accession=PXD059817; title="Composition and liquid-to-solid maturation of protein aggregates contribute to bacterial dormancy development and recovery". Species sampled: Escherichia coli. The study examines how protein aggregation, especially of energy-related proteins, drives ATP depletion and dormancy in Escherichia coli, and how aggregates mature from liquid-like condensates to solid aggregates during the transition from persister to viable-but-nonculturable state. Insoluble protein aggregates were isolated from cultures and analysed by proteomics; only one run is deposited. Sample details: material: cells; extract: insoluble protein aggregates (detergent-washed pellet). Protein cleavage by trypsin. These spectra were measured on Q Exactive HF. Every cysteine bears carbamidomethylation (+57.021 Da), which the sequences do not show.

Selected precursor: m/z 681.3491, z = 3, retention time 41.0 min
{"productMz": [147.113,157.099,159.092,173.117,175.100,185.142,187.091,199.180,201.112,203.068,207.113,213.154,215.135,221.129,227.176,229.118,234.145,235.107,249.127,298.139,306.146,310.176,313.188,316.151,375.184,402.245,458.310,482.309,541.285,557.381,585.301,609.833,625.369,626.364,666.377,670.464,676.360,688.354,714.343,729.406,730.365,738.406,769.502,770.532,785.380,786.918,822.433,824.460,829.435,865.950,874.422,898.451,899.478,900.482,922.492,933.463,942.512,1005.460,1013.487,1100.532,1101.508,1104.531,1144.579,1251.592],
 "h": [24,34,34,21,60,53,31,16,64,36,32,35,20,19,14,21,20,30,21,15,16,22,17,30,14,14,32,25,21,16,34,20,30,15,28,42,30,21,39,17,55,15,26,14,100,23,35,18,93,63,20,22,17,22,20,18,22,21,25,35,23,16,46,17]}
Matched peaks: 147.113 -> y1, 310.176 -> y2, 585.301 -> y4, 714.343 -> y5, 785.380 -> y6, 1013.487 -> y8, 1100.532 -> y9, 786.918 -> y13²⁺, 730.365 -> b7, 829.435 -> b8, 942.512 -> b9, 1144.579 -> b11, 298.139 -> int. LSD-H2O, 316.151 -> int. LSD
Assignment: GFAHGFLVLSDIAEFQYK
Chance of being right: 99%
Modified residues: none
Chemical formula: C98H140N22O26
Calculated monoisotopic mass: 2041.0309 Da
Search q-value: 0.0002
Protein: dTDP-4-dehydrorhamnose 3,5-epimerase (rfbC, P37745)
Protein positions: 116-133
Organism: Escherichia coli
Observed mass: 2041.025 Da
Residues the ladder does not order: G1-G5, F6-L7, F15-Q16